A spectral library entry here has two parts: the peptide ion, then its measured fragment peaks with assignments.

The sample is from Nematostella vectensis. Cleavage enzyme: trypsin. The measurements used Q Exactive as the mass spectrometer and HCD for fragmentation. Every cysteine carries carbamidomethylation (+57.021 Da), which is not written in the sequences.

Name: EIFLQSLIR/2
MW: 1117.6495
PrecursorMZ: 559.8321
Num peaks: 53
84.045 4 imm E-H2O
84.081 3
86.092 3
86.097 97 imm L/I
96.385 2
97.934 16
101.071 8 imm Q
102.055 5 a_1
110.072 4
112.088 2 imm R-NH3
115.087 3
120.081 100 imm F
127.560 2
129.066 4
129.102 13
133.043 2
136.076 12
147.112 3
159.092 3
170.117 3
175.119 28 y_1
183.149 3
185.166 2
197.128 14
201.086 2
201.123 4 int SL
215.139 78 a_2
225.123 10 b_2-H2O
228.134 4
233.165 30 int IF-CO
235.919 2
242.150 5 int LQ
243.134 33 b_2
253.012 4
261.159 12 int IF
288.203 11 y_2
299.687 4 y_5-H2O²⁺
372.191 13 b_3-H2O
389.218 3 int FLQ
390.203 10 b_3
401.285 3 y_3
428.752 3
485.275 3 b_4-H2O
488.319 40 y_4
598.369 5 y_5-H2O
599.350 6 y_5-NH3
616.377 58 y_5
677.563 3
729.459 36 y_6
856.499 4
858.773 2
876.528 40 y_7
1005.510 3
Posterior probability: 0.99

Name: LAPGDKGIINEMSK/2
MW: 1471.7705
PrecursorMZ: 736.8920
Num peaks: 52
112.986 1
120.081 10
129.102 21 y_1-H2O
130.086 2 y_1-NH3
136.076 2
137.637 1
147.113 7 y_1
157.133 8 a_2
175.120 3
183.692 1
185.129 5 b_2
187.107 1
189.423 1
207.113 1
216.134 2 y_2-H2O
226.120 2 int APG
231.111 1
234.144 12 y_2
270.079 1
270.107 8 int PGD
301.153 2 int GDK
365.185 3 y_3
398.203 6 int PGDK
401.206 2
461.287 3
462.740 1
463.249 2
494.226 1 y_4
506.756 3
510.283 1 y_9²⁺
568.301 2
596.309 2 y_11²⁺
608.266 5 y_5
621.317 19
635.825 5 y_12-H2O²⁺
636.323 5 y_12-NH3²⁺
644.719 2
644.831 100 y_12²⁺
680.347 11 y_13²⁺
681.392 2
721.355 6 y_6
728.372 2 precursor-NH3²⁺
834.451 1 y_7
891.465 13 y_8
1012.506 5
1019.552 2 y_9
1055.499 3
1138.504 2
1142.536 2
1191.590 2 y_11
1288.638 5 y_12
1289.665 2
Posterior probability: 0.99

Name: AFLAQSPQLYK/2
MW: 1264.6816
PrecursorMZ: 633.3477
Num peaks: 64
97.934 7
101.071 17 imm Q
110.072 15
120.081 59 imm F
129.102 31 y_1-H2O
130.086 10 y_1-NH3
133.061 13
136.076 58 imm Y
144.065 9
147.113 21 y_1
153.077 7
157.133 12 int LA-CO
159.092 16
173.128 22
175.119 17
185.128 11 int LA
189.087 12
191.118 74 a_2
197.128 6
201.123 8
203.121 6
216.098 7 int QS
217.082 7
219.113 100 b_2
223.108 6
226.083 6
226.119 14 int PQ
244.093 34
245.129 6
253.094 8
266.162 6
274.188 8
283.177 7
287.175 7
307.143 9
310.175 10 y_2
313.186 7 int LAQ
332.197 42 b_3
343.161 12
382.246 6
397.205 25
403.234 7 b_4
426.230 6
554.222 9
568.291 11
640.308 19
648.371 32 y_5
696.349 9
721.841 9
735.403 35 y_6
741.896 6
788.407 7
793.403 50
846.441 15 y_7-NH3
863.461 21 y_7
883.350 6
894.441 9
898.372 7
899.460 7
900.462 9
934.498 43 y_8
963.456 7
997.438 6
1047.584 20 y_9
Posterior probability: 0.99

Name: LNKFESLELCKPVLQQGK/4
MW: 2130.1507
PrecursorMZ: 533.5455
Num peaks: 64
147.113 18 y_1
165.102 22
169.134 9
173.129 13
175.119 10
181.072 14
183.113 9
187.145 10
197.128 14
204.135 23 y_2
207.112 17
209.092 12
215.139 17
226.120 18
228.134 12 b_2
249.160 59
259.107 9
270.145 10
272.106 11
274.121 14
276.135 35
277.154 14
289.132 28
315.167 14 y_3-NH3
320.710 29
332.193 9 y_3
341.192 11
359.240 12
385.232 9 y_7²⁺
443.229 14 y_4-NH3
460.251 12 y_4
472.325 30
511.803 21
523.787 26
529.296 20 y_9²⁺
543.360 23
553.347 12
559.344 9
573.335 25 y_5
579.285 17
585.835 19 y_10²⁺
600.848 17
640.415 53
641.331 16
641.434 6
641.856 10
642.350 12
643.808 9
650.358 33 y_11²⁺
661.329 28
672.426 10
701.361 10 b_6-H2O
719.373 16 b_6
720.366 11
746.330 10
750.413 14 y_13²⁺
755.419 39
769.456 100 y_7
814.932 9 y_14²⁺
883.467 11
888.469 11 y_15²⁺
897.548 17 y_8
1046.524 42
1057.584 6 y_9
Posterior probability: 0.99

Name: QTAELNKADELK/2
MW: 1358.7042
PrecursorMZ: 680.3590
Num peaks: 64
101.071 9 a_1
102.055 12 imm E
129.102 28 y_1-H2O
130.086 21 y_1-NH3
140.047 10
140.071 10
147.113 40 y_1
168.065 3
173.092 4 int TA
184.108 10
185.092 15
201.087 16 int AE
202.118 8 a_2
212.103 16 b_2-H2O
213.087 7 b_2-NH3
226.118 4
228.133 3 int LN
230.113 17 b_2
238.118 6
242.186 4 y_2-H2O
243.145 4 int NK
260.197 33 y_2
266.079 4
266.113 7
283.140 6 b_3-H2O
284.124 4 b_3-NH3
301.150 3 b_3
371.229 9 y_3-H2O
389.240 8 y_3
412.182 9 b_4-H2O
413.165 17 b_4-NH3
429.202 4
430.195 4 b_4
465.767 4 y_8²⁺
504.266 7 y_4
525.265 5 b_5-H2O
530.285 4 y_9²⁺
557.293 5 y_5-H2O
558.251 4
565.805 8 y_10²⁺
575.303 14 y_5
584.304 4
616.327 5 y_11²⁺
630.308 4
639.311 3 b_6-H2O
662.353 10
662.846 15
663.832 3
671.351 71 precursor-H2O²⁺
671.849 100 precursor-NH3²⁺
703.399 8 y_6
742.371 3
800.406 5 y_7-NH3
817.440 18 y_7
839.428 3 b_8-NH3
930.522 17 y_8
953.467 4 b_9-H2O
954.454 9 b_9-NH3
1059.562 9 y_9
1082.516 5 b_10-H2O
1083.500 5 b_10-NH3
1130.601 21 y_10
1196.578 5 b_11-NH3
1231.645 5 y_11
Posterior probability: 0.99